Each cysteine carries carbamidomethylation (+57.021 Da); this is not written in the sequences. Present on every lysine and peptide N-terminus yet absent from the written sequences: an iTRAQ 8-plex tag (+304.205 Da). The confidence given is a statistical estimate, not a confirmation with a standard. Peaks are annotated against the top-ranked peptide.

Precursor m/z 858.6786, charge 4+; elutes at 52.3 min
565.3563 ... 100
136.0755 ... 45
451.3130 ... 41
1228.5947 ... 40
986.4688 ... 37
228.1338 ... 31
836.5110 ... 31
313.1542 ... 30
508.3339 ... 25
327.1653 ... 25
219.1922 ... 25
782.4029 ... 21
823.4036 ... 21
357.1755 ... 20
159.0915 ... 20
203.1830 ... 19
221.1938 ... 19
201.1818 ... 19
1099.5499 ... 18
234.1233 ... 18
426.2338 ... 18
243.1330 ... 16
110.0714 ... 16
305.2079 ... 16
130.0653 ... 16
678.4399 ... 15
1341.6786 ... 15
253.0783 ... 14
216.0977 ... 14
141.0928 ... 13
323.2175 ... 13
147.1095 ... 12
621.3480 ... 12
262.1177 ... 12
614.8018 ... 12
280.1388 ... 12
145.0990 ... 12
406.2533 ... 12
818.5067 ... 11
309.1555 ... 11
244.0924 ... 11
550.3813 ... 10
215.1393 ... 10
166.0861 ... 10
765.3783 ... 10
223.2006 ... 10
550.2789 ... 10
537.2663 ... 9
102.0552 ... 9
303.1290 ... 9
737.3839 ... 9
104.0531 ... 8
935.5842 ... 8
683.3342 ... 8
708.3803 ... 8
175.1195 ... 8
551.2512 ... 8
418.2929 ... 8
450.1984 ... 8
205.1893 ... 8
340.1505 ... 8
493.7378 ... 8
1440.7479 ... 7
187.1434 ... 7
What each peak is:
| m/z | ion |
|---|---|
| 451.3130 | y1 +K |
| 508.3339 | y2 +G |
| 565.3563 | y3 +G |
| 678.4399 | y4 +I |
| 836.5110 | y6 +GT |
| 935.5842 | y7 +V |
| 406.2533 | b1 +T |
| 621.3480 | b3 +SQ |
| 708.3803 | b4 +S |
| 823.4036 | b5 +N(+0.98) |
| 986.4688 | b6 +Y |
| 1099.5499 | b7 +I |
| 1228.5947 | b8 +E |
| 1341.6786 | b9 +I |
| 1440.7479 | b10 +V |
| 818.5067 | y6-18 |
| 187.1434 | int(TI-28) |
| 215.1393 | int(TI) |
| 216.0977 | int(SQ) |
| 228.1338 | int(IGG) |
| 243.1330 | int(IE) |
| 303.1290 | int(SQS) |
| 102.0552 | Imm-E |
| 136.0755 | Imm-Y |
| 159.0915 | Imm-W |
Interpretation: TSQSN(+0.98)YIEIVSNDSGCWSYVGTIGGK
Chance of being right: 99%
Calculated monoisotopic mass: 3430.6812 Da
Mass error: +1.2 ppm
Intensity explained: 52%
Backbone bonds with an ion: 15 of 25
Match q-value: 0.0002
Measured neutral mass: 3430.685 Da
Order not fixed by the main ion series: S2-Q3, S11-Y19, G21-T22

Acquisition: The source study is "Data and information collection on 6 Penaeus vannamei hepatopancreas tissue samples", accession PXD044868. Sample: Penaeus vannamei. The sample: material: hepatopancreas; treatment: white spot syndrome virus infection; time: 12 h post infection. The protease used was trypsin. Note that the instrument was Q Exactive HF.